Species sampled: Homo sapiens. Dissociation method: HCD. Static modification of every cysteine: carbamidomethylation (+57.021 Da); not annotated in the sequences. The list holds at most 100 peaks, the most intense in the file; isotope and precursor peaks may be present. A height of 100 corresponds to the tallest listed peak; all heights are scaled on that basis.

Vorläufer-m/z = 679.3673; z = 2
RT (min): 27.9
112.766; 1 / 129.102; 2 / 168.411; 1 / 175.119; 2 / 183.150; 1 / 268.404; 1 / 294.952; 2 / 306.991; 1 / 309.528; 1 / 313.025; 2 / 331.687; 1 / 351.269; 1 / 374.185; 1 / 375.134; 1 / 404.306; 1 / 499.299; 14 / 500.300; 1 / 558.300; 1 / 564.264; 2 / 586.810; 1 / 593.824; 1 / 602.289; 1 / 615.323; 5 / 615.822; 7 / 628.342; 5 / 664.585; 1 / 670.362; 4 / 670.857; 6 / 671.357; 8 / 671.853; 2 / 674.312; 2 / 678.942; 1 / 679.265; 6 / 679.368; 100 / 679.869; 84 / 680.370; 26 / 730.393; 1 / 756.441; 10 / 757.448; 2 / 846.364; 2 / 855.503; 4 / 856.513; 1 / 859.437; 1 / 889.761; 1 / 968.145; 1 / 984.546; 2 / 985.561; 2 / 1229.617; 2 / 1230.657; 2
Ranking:
#1 KGGMEVKEPQVR | almost certain
Mods: none
Precursor mass error: +1.2 ppm
Matched intensity: 88%
Cleavages seen: 9 of 11
From protein: Diphthine methyltransferase (DPH7, Q9BTV6)
Location: 51-62
Taxon: Homo sapiens
Neutral mass: 1356.720 Da
Peak identities: 175.119 y1 | 374.185 b4 | 375.134 int GGME | 499.299 y4 | 500.300 y4 isotope | 558.300 y9^2+ | 586.810 y10^2+ | 602.289 b6 | 615.323 y11^2+ | 615.822 y11^2+ isotope | 628.342 y5 | 670.362 parent-H2O^2+ | 670.857 parent-NH3^2+ | 671.357 parent-NH3^2+ isotope | 679.368 parent^2+ | 679.869 parent^2+ isotope | 680.370 parent^2+ 2nd isotope | 730.393 b7 | 756.441 y6 | 757.448 y6 isotope | 855.503 y7 | 856.513 y7 isotope | 859.437 b8 | 984.546 y8 | 1229.617 y11